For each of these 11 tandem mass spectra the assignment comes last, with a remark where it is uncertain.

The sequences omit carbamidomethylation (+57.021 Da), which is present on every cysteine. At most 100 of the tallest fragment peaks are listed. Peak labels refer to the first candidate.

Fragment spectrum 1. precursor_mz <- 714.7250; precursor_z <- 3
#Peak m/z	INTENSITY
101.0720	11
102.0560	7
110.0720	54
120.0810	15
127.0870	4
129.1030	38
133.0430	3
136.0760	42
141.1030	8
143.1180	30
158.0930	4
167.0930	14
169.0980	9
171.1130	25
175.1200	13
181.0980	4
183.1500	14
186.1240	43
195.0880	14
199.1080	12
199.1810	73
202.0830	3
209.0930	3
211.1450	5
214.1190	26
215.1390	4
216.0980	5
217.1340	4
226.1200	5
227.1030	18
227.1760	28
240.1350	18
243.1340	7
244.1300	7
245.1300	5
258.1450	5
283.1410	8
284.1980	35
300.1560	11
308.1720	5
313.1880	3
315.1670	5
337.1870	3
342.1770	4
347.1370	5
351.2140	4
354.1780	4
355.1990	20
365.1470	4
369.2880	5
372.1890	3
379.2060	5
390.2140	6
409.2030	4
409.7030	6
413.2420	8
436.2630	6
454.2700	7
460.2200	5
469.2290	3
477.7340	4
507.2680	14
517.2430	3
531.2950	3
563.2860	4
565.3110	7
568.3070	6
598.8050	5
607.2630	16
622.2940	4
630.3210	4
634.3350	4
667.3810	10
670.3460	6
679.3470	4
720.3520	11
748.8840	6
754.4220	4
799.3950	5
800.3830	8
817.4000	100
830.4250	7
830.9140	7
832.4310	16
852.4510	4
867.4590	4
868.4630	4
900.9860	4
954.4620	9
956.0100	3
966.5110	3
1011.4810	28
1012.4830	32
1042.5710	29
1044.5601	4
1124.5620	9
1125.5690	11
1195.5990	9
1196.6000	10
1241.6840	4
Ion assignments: y1 +R (175.1200); y3 +FG (379.2060); y4 +Q (507.2680); y5 +D (622.2940); y7 +PI (832.4310); y9 +PI (1042.5710); y11 +AK (1241.6840); y15^2 (852.4510); y16^2 +P (900.9860); b2 +NV (214.1190); b3 +Q (342.1770); b17^2 (956.0100); y1-17 (158.0930); b9-18 (954.4620); a2 (186.1240); imm(Q) (101.0720); imm(F) (120.0810)
Candidates, best first: {"NVQPFTN[Deamidated]VAKPIPIDQFGR": "tentative, 60%", "NVQPFTNVAKPIPIDQFGR with an M+1 precursor": "doubtful, 30%"}
Species: Neurospora crassa; Neutral mass: 2141.153 Da

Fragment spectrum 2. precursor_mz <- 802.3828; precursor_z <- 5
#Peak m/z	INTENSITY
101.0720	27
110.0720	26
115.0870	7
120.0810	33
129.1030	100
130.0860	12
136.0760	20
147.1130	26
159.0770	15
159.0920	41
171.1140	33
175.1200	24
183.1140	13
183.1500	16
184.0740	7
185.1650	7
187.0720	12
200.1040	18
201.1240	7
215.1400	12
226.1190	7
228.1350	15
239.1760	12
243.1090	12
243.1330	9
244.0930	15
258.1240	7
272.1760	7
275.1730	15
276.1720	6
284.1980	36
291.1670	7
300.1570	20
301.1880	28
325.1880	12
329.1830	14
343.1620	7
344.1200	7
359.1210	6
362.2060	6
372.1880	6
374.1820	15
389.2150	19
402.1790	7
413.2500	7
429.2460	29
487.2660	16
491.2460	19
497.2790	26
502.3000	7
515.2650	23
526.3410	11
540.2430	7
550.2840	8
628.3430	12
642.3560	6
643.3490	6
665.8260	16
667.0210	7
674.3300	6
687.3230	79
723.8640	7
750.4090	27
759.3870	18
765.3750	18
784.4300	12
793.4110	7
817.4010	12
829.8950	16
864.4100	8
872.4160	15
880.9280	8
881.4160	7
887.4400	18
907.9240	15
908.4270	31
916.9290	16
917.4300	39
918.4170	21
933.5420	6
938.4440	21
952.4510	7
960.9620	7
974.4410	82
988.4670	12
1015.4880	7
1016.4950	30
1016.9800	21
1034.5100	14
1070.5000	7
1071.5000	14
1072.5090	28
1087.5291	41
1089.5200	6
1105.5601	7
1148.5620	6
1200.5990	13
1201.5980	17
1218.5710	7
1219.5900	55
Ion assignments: y1 +K (147.1130); y3 +GS (291.1670); y4 +A (362.2060); y6 +ST (550.2840); y8 +SL (750.4090); y10 +FH (1034.5100); y11 +A (1105.5601); y12 +N (1219.5900); y13^2 +Q (674.3300); y14^2 +V (723.8640); y15^2 +A (759.3870); y17^2 +QD (880.9280); y18^2 +D (938.4440); y21^2 +AQV (1087.5291); b5 (413.2500); b6 +L (526.3410); b13^2 (643.3490); b15^2 +ED (765.3750); b16^2 +E (829.8950); b18^2 +SS (916.9290); b19^2 +A (952.4510); b20^2 +Q (1016.4950); y1-18 (129.1030); y1-17 (130.0860); y12-18 (1201.5980); y13-17^2 (665.8260); y17-17^2 (872.4160); b2-17 (183.1140); b4-17 (325.1880); b17-18^2 (864.4100); b18-18^2 (907.9240); b18-17^2 (908.4270); int QVD (343.1620); int DQD (359.1210); imm(Q) (101.0720); imm(H) (110.0720); imm(F) (120.0810); b18^2+i (917.4300)
Candidates, best first: {"KAAAALSSLDSNREDESSAQVDQDAVQNAFHSLSTAGSK with an M+2 precursor": "leaning, 70%", "KAAAALSSLDSNREDESSAQ[Deamidated]VDQDAVQNAFHSLSTAGSK with an M+1 precursor": "doubtful, 20%", "KAAAALSSLDSNREDESSAQVDQ[Deamidated]DAVQNAFHSLSTAGSK with an M+1 precursor": "doubtful, 5%"}
Species: Neurospora crassa; Neutral mass: 4006.878 Da (M+2 peak)

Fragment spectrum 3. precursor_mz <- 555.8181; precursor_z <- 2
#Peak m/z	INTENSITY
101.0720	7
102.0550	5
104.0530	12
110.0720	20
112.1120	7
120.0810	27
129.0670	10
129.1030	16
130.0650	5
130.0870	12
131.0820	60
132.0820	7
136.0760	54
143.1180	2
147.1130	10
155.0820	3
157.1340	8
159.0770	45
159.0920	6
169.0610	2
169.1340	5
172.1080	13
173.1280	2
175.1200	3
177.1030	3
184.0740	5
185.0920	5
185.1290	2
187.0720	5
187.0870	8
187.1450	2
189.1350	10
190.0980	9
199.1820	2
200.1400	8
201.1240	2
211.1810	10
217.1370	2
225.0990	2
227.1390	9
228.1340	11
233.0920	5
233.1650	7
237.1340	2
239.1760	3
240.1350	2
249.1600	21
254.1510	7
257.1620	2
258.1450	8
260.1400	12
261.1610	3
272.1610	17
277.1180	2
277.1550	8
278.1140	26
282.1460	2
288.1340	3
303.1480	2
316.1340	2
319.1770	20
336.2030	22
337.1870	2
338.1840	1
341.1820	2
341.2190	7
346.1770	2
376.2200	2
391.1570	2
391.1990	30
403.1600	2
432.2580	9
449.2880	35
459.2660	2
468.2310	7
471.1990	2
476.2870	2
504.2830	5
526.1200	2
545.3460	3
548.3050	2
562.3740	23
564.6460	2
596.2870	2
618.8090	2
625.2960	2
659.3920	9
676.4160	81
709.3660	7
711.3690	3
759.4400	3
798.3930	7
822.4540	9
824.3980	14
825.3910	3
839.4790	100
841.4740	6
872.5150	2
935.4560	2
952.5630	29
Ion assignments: y1 +R[Methyl] (189.1350); y2 +F (336.2030); y3 +I (449.2880); y4 +L (562.3740); y5 +N (676.4160); y6 +Y (839.4790); y7 +L (952.5630); b2 +SA (159.0770); b3 +L (272.1610); y1-17 (172.1080); y2-17 (319.1770); y3-17 (432.2580); y4-17 (545.3460); y5-17 (659.3920); y6-17 (822.4540); b3-18 (254.1510); a2 (131.0820); int AL-28 (157.1340); int AL (185.1290); int NL-28 (200.1400); int NL (228.1340); int IF-28 (233.1650); int LY-28 (249.1600); int IF (261.1610); int LY (277.1550); int YN (278.1140); int NLI (341.2190); int LYN (391.1990); int LYNL (504.2830); imm(F) (120.0810); imm(Y) (136.0760)
Candidates, best first: {"SALYNLIFR[Methyl]": "fairly confident, 90%"}
Error: -1.5 ppm; Explained intensity: 69%; Bonds covered: 7 of 8; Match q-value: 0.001; Species: Neurospora crassa; Neutral mass: 1109.622 Da

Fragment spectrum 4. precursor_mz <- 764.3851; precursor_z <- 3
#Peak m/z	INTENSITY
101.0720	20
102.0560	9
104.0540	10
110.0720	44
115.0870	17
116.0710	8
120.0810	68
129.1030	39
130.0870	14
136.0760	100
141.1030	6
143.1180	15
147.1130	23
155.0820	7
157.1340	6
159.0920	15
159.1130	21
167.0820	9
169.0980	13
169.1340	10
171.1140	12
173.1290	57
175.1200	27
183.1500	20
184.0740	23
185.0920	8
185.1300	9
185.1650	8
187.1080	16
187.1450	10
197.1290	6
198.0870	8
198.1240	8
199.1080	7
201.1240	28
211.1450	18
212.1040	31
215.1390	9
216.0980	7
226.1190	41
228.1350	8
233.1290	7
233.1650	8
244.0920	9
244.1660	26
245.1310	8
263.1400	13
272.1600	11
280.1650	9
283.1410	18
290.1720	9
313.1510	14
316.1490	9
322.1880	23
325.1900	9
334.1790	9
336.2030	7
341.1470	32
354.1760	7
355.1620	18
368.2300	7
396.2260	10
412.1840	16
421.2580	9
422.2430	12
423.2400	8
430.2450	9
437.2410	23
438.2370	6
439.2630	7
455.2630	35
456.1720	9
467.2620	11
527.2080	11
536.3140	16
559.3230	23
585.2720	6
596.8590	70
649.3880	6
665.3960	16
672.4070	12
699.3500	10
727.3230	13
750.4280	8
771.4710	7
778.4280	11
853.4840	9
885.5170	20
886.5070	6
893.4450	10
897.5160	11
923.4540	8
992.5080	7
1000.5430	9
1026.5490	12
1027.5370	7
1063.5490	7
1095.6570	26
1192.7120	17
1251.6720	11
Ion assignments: y1 +K (147.1130); y2 +P (244.1660); y4 +PN (455.2630); y4^2 (228.1350); y6 +PL (665.3960); y8 +ST (853.4840); y9 +F (1000.5430); b2 +AI (185.1300); b3 +H (322.1880); b4 +V (421.2580); b6 +YD (699.3500); y1-18 (129.1030); y1-17 (130.0870); y4-17 (438.2370); a2 (157.1340); int LPN (325.1900); int PLPN (422.2430); imm(H) (110.0720); imm(F) (120.0810); imm(Y) (136.0760)
Candidates, best first: {"AIHVYDFDN[Deamidated]TLFSTPLPNPK with an M+1 precursor": "fairly confident, 85%", "AIHVYDFDNTLFSTPLPNPK with an M+2 precursor": "doubtful, 5%"}
Explained intensity: 30%; Bonds covered: 10 of 19; Species: Neurospora crassa; Neutral mass: 2290.133 Da (M+1 peak)

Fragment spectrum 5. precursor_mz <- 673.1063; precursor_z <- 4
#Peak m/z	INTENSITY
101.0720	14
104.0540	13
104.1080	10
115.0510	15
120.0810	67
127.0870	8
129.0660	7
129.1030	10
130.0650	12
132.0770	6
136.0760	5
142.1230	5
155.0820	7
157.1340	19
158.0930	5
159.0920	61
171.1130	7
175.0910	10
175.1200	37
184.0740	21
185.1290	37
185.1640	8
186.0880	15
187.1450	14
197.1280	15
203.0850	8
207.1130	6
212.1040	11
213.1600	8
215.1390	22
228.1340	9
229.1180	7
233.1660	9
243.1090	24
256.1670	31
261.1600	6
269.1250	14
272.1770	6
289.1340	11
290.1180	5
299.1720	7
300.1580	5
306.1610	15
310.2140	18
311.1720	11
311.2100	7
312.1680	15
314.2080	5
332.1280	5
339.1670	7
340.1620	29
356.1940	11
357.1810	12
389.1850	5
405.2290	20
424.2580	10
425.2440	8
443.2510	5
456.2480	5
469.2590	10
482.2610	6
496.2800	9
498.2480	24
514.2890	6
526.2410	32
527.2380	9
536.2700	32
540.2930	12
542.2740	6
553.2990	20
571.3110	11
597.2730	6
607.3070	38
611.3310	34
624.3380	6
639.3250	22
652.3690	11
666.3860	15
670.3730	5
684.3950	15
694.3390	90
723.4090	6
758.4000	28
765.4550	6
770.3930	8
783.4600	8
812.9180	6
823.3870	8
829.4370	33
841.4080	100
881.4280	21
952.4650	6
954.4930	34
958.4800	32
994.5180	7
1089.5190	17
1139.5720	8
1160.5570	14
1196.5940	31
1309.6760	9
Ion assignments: y1 +R (175.1200); y2 +M (306.1610); y3 +V (405.2290); y4 +M (536.2700); y5 +A (607.3070); y6 +S (694.3390); y7 +F (841.4080); y8 +L (954.4930); y10 +GQ (1139.5720); y11 +G (1196.5940); y12 +L (1309.6760); b2 +IT (215.1390); b7 (684.3950); b8 +V (783.4600); y1-17 (158.0930); y2-17 (289.1340); b2-18 (197.1280); b3-18 (310.2140); b7-18 (666.3860); b8-18 (765.4550); a2 (187.1450); int GG (115.0510); int PG-28 (127.0870); int AG (129.0660); int PG (155.0820); int VA (171.1130); int AM-28 (175.0910); int IV-28 (185.1640); int GQ (186.0880); int AM (203.0850); int PGG (212.1040); int IV (213.1600); int AGV (228.1340); int VE (229.1180); int LF-28 (233.1660); int GGQ (243.1090); int LF (261.1600); int PGGG (269.1250); int SAM (290.1180); int GQL (299.1720); int VEA (300.1580); int TIV (314.2080); int PGGGA (340.1620); int LGGQ (356.1940); int SAMV (389.1850); int TIVE (443.2510); int PGGGAW (526.2410); imm(Q) (101.0720); imm(M) (104.0540); imm(F) (120.0810); imm(W) (159.0920)
Candidates, best first: {"ITIVEAGVAPGGGAWLGGQLFSAMVMR with an M+1 precursor": "confident, 99%"}
Explained intensity: 61%; Bonds covered: 14 of 26; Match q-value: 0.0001; Species: Neurospora crassa; Neutral mass: 2688.396 Da (M+1 peak)

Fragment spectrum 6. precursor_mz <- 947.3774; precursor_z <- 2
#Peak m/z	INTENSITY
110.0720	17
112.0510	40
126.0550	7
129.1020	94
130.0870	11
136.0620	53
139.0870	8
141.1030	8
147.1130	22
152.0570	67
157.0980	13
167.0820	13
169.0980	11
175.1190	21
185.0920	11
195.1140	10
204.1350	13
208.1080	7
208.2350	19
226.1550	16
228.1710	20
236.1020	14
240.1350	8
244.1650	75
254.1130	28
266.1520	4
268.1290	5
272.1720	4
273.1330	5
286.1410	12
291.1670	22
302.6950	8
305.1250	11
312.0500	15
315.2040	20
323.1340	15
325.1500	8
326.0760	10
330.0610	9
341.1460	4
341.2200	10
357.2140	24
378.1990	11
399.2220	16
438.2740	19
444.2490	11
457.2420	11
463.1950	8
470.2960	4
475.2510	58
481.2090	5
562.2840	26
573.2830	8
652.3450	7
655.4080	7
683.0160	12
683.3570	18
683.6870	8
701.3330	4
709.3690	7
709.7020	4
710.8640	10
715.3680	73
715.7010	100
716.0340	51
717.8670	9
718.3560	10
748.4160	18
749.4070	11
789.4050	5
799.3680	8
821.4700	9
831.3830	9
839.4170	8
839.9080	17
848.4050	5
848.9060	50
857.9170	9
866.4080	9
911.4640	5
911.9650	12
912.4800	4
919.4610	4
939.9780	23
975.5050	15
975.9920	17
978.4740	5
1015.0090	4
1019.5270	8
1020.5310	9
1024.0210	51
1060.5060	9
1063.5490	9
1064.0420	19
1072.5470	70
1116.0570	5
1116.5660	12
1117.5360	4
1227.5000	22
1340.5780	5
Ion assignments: y1 +K (147.1130); y2 +P (244.1650); y3 +A (315.2040); y4 +E (444.2490); y5 +E (573.2830); y7 +EE (831.3830); b2 +VK (228.1710); b3 +E (357.2140); b4 +I (470.2960); y1-18 (129.1020); y1-17 (130.0870); y2-18 (226.1550)
Candidates, best first: {"VKEIT[Phospho]S[Phospho]EDEEEEAPK with an M+1 precursor": "fairly confident, 90%"}
Explained intensity: 18%; Bonds covered: 9 of 14; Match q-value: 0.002; Species: Neurospora crassa; Neutral mass: 1892.740 Da (M+1 peak)

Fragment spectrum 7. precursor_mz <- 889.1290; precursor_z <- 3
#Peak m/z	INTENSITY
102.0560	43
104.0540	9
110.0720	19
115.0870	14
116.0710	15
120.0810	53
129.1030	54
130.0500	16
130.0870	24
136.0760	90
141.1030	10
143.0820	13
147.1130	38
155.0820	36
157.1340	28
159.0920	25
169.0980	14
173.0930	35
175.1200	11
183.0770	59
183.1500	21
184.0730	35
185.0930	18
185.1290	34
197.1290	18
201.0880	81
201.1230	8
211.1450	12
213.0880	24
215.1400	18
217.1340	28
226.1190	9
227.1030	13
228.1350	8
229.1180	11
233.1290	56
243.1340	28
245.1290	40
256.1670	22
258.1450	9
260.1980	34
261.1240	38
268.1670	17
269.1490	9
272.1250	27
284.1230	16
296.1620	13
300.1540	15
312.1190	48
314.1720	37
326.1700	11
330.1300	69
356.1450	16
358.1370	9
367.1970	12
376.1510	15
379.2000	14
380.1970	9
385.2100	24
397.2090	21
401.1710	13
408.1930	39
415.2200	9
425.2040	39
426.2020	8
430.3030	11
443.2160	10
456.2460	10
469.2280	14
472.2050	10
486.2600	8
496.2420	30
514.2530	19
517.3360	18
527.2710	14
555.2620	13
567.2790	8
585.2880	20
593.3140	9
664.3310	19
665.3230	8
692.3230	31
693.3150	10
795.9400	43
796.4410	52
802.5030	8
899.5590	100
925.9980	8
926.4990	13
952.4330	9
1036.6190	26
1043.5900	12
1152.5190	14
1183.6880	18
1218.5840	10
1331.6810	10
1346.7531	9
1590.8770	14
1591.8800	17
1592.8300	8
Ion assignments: y1 +K (147.1130); y2 +L (260.1980); y4 +GI (430.3030); y5 +S (517.3360); y8 +ATI (802.5030); y9 +P (899.5590); y10 +H (1036.6190); y11 +F (1183.6880); y12 +Y (1346.7531); y14 +PF (1590.8770); y14^2 (795.9400); y16^2 +PY (925.9980); b2 +EA (201.0880); b3 +E (330.1300); b4 +L (443.2160); b5 +A (514.2530); b6 +A (585.2880); y1-18 (129.1030); y1-17 (130.0870); b2-18 (183.0770); b3-18 (312.1190); b4-18 (425.2040); b5-18 (496.2420); b6-18 (567.2790); a1 (102.0560); a2 (173.0930); a4 (415.2200); a5 (486.2600); int AA-28 (115.0870); int PA-28 (141.1030); int AA (143.0820); int LA-28 (157.1340); int PA (169.0980); int DP-28 (185.0930); int LA (185.1290); int TI-18 (197.1290); int IS (201.1230); int DP (213.0880); int TI (215.1400); int PF-28 (217.1340); int ID (229.1180); int PY-28 (233.1290); int EL (243.1340); int PF (245.1290); int LAA (256.1670); int ISG (258.1450); int PY (261.1240); int AEL-18 (296.1620); int AID (300.1540); int AEL (314.1720); int IDP (326.1700); int DPY (376.1510); int AELA (385.2100); int AIDP (397.2090); int YPF (408.1930); int PFYF (555.2620); int PFYFH (692.3230); imm(H) (110.0720); imm(F) (120.0810); imm(Y) (136.0760); y14^2+i (796.4410); y16^2+i (926.4990); y14+i (1591.8800)
Candidates, best first: {"EAELAAIDPYPFYFHPATISGILK with an M+2 precursor": "confident, 99%"}
Explained intensity: 77%; Bonds covered: 16 of 23; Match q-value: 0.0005; Species: Neurospora crassa; Neutral mass: 2664.365 Da (M+2 peak)

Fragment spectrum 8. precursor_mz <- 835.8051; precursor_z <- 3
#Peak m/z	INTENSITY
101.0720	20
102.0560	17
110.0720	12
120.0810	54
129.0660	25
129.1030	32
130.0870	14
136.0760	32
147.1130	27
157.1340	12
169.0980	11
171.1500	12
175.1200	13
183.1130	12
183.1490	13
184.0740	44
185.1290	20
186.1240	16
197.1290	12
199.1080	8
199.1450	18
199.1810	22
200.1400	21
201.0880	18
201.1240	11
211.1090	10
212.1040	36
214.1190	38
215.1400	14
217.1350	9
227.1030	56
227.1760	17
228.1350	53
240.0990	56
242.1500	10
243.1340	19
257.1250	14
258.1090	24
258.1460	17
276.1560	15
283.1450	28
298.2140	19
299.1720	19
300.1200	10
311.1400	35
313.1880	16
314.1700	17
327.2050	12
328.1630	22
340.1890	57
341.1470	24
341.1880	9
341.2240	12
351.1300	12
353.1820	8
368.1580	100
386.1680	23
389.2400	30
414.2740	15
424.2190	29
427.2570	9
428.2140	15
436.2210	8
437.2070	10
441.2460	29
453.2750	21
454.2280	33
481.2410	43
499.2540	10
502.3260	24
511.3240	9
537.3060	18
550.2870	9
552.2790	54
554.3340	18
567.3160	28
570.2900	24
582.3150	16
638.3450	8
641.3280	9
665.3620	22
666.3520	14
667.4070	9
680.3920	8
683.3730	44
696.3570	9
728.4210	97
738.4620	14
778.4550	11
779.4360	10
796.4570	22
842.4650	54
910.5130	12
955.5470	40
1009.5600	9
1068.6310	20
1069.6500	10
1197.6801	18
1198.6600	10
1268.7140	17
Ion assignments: y1 +K (147.1130); y2 +E (276.1560); y3 +I (389.2400); y4 +I (502.3260); y6 +PE (728.4210); y7 +N (842.4650); y8 +L (955.5470); y9 +I (1068.6310); y10 +E (1197.6801); y11 +A (1268.7140); b2 +EQ (258.1090); b3 +Q (386.1680); b4 +L (499.2540); b5 +A (570.2900); b6 +L (683.3730); b7 +I (796.4570); y1-18 (129.1030); y1-17 (130.0870); y2-18 (258.1460); b2-18 (240.0990); b3-18 (368.1580); b4-18 (481.2410); b5-18 (552.2790); b6-18 (665.3620); b6-17 (666.3520); b7-18 (778.4550); b7-17 (779.4360); a1 (102.0560); int LAL (298.2140); int NLA (299.1720); int QLA (313.1880); int LAE (314.1700); int INV (327.2050); int NVN (328.1630); int PEI (340.1890); int NPE (341.1470); int LAEI (427.2570); int NLAE (428.2140); int QQLA (441.2460); int PEII (453.2750); int LNPE (454.2280); int PEIIE (582.3150); imm(Q) (101.0720)
Candidates, best first: {"EQQLALINVNLAEILNPEIIEK with an M+1 precursor": "fairly confident, 95%"}
Explained intensity: 54%; Bonds covered: 16 of 21; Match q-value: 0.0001; Species: Neurospora crassa; Neutral mass: 2504.393 Da (M+1 peak)

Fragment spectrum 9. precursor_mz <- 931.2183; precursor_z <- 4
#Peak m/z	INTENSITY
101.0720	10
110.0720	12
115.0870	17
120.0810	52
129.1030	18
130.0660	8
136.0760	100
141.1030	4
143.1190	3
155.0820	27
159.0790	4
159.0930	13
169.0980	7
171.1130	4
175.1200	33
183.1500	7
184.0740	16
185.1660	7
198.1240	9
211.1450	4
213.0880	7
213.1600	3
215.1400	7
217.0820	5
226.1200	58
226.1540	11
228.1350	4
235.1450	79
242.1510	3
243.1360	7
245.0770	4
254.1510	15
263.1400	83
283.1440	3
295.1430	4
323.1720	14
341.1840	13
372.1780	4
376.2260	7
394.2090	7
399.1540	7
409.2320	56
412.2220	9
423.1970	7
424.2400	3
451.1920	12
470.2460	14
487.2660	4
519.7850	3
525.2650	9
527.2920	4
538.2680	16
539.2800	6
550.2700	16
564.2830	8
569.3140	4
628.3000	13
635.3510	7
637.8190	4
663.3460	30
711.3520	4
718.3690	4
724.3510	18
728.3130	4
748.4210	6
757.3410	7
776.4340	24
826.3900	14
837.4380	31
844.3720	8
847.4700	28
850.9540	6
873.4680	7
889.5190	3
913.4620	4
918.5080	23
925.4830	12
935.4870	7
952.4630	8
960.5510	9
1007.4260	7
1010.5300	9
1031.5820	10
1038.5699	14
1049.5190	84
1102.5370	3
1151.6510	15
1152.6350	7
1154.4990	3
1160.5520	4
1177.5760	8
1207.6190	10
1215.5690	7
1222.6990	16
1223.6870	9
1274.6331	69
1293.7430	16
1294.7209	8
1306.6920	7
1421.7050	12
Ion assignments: y1 +R (175.1200); y3 +PH (409.2320); y4 +E (538.2680); y5 +W (724.3510); y6 +L (837.4380); y7 +D (952.4630); y8 +P (1049.5190); y8^2 (525.2650); y9 +Q (1177.5760); y10 +P (1274.6331); y10^2 (637.8190); y11 +F (1421.7050); y11^2 (711.3520); b2 +YV (263.1400); b3 +I (376.2260); b8 (925.4830); b9 +L (1038.5699); b9^2 (519.7850); b10 +L (1151.6510); b11 +A (1222.6990); b12 +A (1293.7430); y9-17 (1160.5520); a2 (235.1450); int AP-28 (141.1030); int PG (155.0820); int AP (169.0980); int IP-28 (183.1500); int VI-28 (185.1660); int PQ-28 (198.1240); int IP (211.1450); int PD (213.0880); int VI (213.1600); int TD (217.0820); int PQ (226.1200); int DE (245.0770); int PGV (254.1510); int PQP (323.1720); int PGVS (341.1840); int PGVSA (412.2220); int PTDH (451.1920); int PTDHVL (663.3460); imm(Q) (101.0720); imm(H) (110.0720); imm(F) (120.0810); imm(Y) (136.0760); imm(W) (159.0930)
Candidates, best first: {"YVIPTDHVLLAAPGVSATDESYFPQPDLWEPHR with an M+1 precursor": "confident, 99%"}
Explained intensity: 70%; Bonds covered: 17 of 32; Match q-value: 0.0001; Species: Neurospora crassa; Neutral mass: 3720.844 Da (M+1 peak)

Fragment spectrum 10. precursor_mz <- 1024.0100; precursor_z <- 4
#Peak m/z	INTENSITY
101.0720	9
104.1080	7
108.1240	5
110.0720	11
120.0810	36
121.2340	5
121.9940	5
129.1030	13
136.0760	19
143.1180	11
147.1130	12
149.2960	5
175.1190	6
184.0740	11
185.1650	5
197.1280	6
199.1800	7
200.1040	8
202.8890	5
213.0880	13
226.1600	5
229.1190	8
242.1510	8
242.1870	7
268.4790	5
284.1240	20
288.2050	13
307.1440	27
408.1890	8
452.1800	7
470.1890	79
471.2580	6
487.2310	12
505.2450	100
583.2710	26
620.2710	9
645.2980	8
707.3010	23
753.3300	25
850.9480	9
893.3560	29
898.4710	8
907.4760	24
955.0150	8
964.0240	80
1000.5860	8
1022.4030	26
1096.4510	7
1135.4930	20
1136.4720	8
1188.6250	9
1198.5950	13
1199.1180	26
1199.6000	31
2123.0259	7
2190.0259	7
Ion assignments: y1 +K (147.1130); y2 +C (307.1440); y3 +T (408.1890); y4 +P (505.2450); y5 +D (620.2710); y6 +S (707.3010); y8 +GE (893.3560); y9 +E (1022.4030); y10 +L (1135.4930); b16^2 (850.9480); b17^2 +L (907.4760); b18^2 +I (964.0240); b23^2 (1198.5950); y1-18 (129.1030); y4-18 (487.2310); b17-18^2 (898.4710); b18-18^2 (955.0150); int PD (213.0880); int DL (229.1190); int AVA (242.1510); int PDA (284.1240); int PDAAD (470.1890); int PDAADL (583.2710); imm(Q) (101.0720); imm(H) (110.0720); imm(F) (120.0810); imm(Y) (136.0760)
Candidates, best first: {"KNAVFAVASIYQHSPSLIPDAADLISTFLEGESDPTCK with an M+1 precursor": "fairly confident, 90%"}
Explained intensity: 71%; Bonds covered: 13 of 37; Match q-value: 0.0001; Species: Neurospora crassa; Neutral mass: 4092.011 Da (M+1 peak)

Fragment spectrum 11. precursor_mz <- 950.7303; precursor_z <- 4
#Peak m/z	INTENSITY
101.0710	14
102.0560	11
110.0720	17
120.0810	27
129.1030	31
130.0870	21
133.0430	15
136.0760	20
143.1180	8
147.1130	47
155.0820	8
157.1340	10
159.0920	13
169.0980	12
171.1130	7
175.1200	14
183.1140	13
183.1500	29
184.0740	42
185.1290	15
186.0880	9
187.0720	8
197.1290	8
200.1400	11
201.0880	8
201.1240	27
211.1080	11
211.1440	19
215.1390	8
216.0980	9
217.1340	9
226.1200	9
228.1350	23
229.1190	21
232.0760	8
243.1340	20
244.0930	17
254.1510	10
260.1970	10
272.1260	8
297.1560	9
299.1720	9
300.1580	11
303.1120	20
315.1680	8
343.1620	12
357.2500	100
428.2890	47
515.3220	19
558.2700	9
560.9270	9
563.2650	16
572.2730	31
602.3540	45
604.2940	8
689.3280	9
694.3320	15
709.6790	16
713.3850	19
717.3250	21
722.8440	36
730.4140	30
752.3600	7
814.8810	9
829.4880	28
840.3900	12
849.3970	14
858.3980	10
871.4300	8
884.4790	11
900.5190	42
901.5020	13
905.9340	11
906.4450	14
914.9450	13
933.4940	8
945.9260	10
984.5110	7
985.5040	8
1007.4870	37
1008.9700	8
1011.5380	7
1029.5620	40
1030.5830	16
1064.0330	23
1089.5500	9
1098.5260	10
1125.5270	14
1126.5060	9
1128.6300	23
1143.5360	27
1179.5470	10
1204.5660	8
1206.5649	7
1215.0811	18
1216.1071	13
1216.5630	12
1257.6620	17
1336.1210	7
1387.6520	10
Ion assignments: y1 +K (147.1130); y2 +I (260.1970); y3 +P (357.2500); y4 +A (428.2890); y5 +S (515.3220); y6 +S (602.3540); y7 +Q (730.4140); y8 +V (829.4880); y9 +A (900.5190); y10 +E (1029.5620); y11 +V (1128.6300); y12 +E (1257.6620); b5 (717.3250); b6^3 +P (272.1260); b9 +ESL (1143.5360); b9^2 (572.2730); b11 +PF (1387.6520); b11^2 (694.3320); b12^2 +G (722.8440); b14^2 +PS (814.8810); b15^2 +S (858.3980); b16^2 +L (914.9450); b18^2 +AN (1007.4870); b19^2 +I (1064.0330); b19^3 (709.6790); b21^2 +CA (1179.5470); b22^2 +A (1215.0811); y1-18 (129.1030); y1-17 (130.0870); y7-17 (713.3850); y10-18 (1011.5380); y17-18^2 (884.4790); b9-18 (1125.5270); b9-17 (1126.5060); b9-18^2 (563.2650); b15-18^2 (849.3970); b16-18^2 (905.9340); b16-17^2 (906.4450); b22-17^2 (1206.5649); a5 (689.3280); int AV-28 (143.1180); int GP (155.0820); int LA-28 (157.1340); int AP (169.0980); int AV (171.1130); int SL-18 (183.1140); int LP-28 (183.1500); int LA (185.1290); int AN (186.0880); int NI-28 (200.1400); int EA (201.0880); int SL (201.1240); int EV-18 (211.1080); int LP (211.1440); int LE-28 (215.1390); int QS (216.0980); int NI (228.1350); int EV (229.1190); int CA (232.0760); int LE (243.1340); int VQS-18 (297.1560); int LAN (299.1720); int VEA (300.1580); int CAA (303.1120); int VQS (315.1680); int SSAP (343.1620); imm(Q) (101.0710); imm(E) (102.0560); imm(H) (110.0720); imm(F) (120.0810); imm(C(cam)) (133.0430); imm(W) (159.0920)
Candidates, best first: {"WQQHHPESLPFGPSSLANICAALEVEAVQSSAPIK with an M+1 precursor": "confident, 99%"}
Explained intensity: 81%; Bonds covered: 24 of 34; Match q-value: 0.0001; Species: Neurospora crassa; Neutral mass: 3798.892 Da (M+1 peak)

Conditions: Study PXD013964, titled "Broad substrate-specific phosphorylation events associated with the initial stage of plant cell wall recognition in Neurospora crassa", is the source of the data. Sample: Neurospora crassa. Protein digestion was performed with trypsin. Measurements were performed with Q Exactive as the instrument.